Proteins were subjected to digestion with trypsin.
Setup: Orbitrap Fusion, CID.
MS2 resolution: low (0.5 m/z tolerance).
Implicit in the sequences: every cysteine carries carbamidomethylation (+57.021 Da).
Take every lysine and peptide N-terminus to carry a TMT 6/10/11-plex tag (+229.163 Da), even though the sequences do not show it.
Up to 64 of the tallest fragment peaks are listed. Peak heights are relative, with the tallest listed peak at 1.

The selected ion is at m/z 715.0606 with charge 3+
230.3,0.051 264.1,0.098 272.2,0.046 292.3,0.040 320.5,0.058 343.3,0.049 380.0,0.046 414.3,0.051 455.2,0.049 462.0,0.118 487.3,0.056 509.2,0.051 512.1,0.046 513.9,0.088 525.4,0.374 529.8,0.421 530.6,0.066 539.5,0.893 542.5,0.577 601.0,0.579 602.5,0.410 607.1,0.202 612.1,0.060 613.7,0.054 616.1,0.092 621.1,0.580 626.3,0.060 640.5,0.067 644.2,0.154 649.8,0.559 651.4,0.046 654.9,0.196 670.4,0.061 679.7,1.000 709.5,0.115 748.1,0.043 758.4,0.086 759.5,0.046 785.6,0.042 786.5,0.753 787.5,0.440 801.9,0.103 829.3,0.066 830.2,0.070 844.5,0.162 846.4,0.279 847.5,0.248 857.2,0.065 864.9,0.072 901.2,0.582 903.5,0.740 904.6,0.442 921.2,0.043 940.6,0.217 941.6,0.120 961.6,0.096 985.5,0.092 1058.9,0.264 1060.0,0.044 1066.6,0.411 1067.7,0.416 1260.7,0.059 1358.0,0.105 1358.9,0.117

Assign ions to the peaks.
y4 = 487.3; y7 = 846.4; y8 = 903.5; y9 = 1066.6; y10²⁺ = 602.5; y11 = 1260.7; y12²⁺ = 679.7; y14²⁺ = 801.9; y16²⁺ = 901.2; y16³⁺ = 601.0; b1 = 343.3; b2 = 414.3; b3 = 542.5; b5 = 786.5; b7 = 940.6; b8²⁺ = 539.5; b9²⁺ = 621.1; b10²⁺ = 649.8; b15²⁺ = 921.2; b16²⁺ = 985.5; y12-H2O²⁺ = 670.4; b10-H2O²⁺ = 640.5; a5 = 758.4; b5+i = 787.5; y8+i = 904.6; b7+i = 941.6

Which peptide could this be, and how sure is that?
IAQPFPGHYGPVYAIQR
Confidence: 99%
Other candidates: none

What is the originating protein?
Dynein intermediate chain 2 (PAPYR_5578, A0ABQ8UHD0), residues 346 to 362.